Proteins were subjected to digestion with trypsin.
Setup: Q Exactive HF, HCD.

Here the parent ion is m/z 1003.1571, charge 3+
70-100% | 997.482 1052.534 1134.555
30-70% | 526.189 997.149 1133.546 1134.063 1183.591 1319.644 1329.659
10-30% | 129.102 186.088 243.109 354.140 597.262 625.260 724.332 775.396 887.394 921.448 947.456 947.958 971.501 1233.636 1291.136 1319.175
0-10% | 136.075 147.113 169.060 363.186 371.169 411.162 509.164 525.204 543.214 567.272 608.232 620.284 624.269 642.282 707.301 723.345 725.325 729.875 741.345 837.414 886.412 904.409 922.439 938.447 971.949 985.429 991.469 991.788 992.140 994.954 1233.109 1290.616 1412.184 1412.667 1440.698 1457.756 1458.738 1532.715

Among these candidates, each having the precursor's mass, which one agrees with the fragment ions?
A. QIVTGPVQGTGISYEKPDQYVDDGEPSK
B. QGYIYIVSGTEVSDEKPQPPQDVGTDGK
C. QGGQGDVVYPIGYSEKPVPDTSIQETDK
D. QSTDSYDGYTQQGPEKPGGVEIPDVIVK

Choice C (QGGQGDVVYPIGYSEKPVPDTSIQETDK). Ion types: b and y; matched: 1 for A, 2 for B, 23 for C and 1 for D.

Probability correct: 0.99
Annotation: 129.102 y1-H2O, 136.075 Imm-Y, 147.113 y1, 169.060 b2-NH3, 186.088 b2, 243.109 b3, 354.140 b4-NH3, 363.186 y3, 371.169 b4, 411.162 b5-NH3, 525.204 b6-H2O, 526.189 b6-NH3, 543.214 b6, 567.272 y10 2+, 620.284 y5, 624.269 b7-H2O, 625.260 b7-NH3, 642.282 b7, 723.345 b8-H2O, 724.332 b8-NH3, 741.345 b8, 837.414 y15 2+, 886.412 b9-H2O, 887.394 b9-NH3, 904.409 b9, 921.448 y8, 938.447 y17-H2O 2+, 947.456 y17 2+, 947.958 y17 2+ 13C, 997.149 parent-H2O 3+, 997.482 parent-NH3 3+, 1052.534 y19 2+, 1133.546 y10, 1134.063 y20 2+, 1134.555 y20 2+ 13C, 1183.591 y21 2+, 1233.109 y22 2+, 1290.616 y23 2+, 1319.175 y24 2+, 1329.659 y12, 1440.698 y13-NH3, 1457.756 y13, 1532.715 b15-H2O